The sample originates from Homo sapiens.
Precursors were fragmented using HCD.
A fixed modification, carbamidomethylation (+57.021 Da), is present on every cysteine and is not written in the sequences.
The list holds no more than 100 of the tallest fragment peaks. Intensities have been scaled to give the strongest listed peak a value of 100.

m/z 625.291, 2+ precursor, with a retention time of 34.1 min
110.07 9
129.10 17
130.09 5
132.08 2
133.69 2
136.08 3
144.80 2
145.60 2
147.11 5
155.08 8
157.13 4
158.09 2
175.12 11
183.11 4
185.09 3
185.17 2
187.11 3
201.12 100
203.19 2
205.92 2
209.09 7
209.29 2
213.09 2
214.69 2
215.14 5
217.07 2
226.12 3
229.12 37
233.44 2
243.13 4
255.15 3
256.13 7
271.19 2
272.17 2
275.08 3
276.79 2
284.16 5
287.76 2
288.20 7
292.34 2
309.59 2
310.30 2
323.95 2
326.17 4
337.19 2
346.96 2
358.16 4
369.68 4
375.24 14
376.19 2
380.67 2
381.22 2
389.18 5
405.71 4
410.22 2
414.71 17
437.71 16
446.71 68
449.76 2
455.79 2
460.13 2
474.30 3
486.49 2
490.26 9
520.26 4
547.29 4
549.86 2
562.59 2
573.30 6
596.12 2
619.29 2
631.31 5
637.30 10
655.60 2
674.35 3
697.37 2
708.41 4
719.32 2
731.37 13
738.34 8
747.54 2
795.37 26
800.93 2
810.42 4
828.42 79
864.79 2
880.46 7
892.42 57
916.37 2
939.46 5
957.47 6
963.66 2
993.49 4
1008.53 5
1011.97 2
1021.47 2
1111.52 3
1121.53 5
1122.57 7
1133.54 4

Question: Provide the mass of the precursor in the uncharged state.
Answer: Subtract 1.00728 from the m/z and multiply the result by 2: 1248.567 Da.

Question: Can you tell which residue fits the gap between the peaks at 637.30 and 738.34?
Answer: gap=101.04; residue=threonine (T); residue mass=101.05

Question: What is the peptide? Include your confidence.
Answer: DLEPGTM(+15.99)DSIR - 99%

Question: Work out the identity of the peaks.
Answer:
| m/z | ion |
|---|---|
| 201.12 | a2 |
| 828.42 | y8-CH4SO |
| 446.71 | y8^2+ |
| 892.42 | y8 |
| 229.12 | b2 |
| 795.37 | y7 |
| 414.71 | y8-CH4SO^2+ |
| 437.71 | y8-H2O^2+ |
| 375.24 | y3 |
| 731.37 | y7-CH4SO |
| 175.12 | y1 |
| 637.30 | y5 |
| 490.26 | y4 |
| 155.08 | internal PG |
| 738.34 | y6 |
| 288.20 | y2 |
| 256.13 | internal PGT |
| 573.30 | y5-CH4SO |
| 215.14 | internal LE-CO |
| 389.18 | y7-H2O^2+ |
| 369.68 | y6^2+ |
| 358.16 | b3 |
| 243.13 | internal LE |
| 158.09 | y1-NH3 |
| 619.29 | y5-H2O |
| 1021.47 | y9 |

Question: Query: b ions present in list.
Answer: b2 and b3.

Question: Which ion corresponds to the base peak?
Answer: Ion a2 is the peak at m/z 201.12: the first 2 residues (DL), charge 1+, minus CO.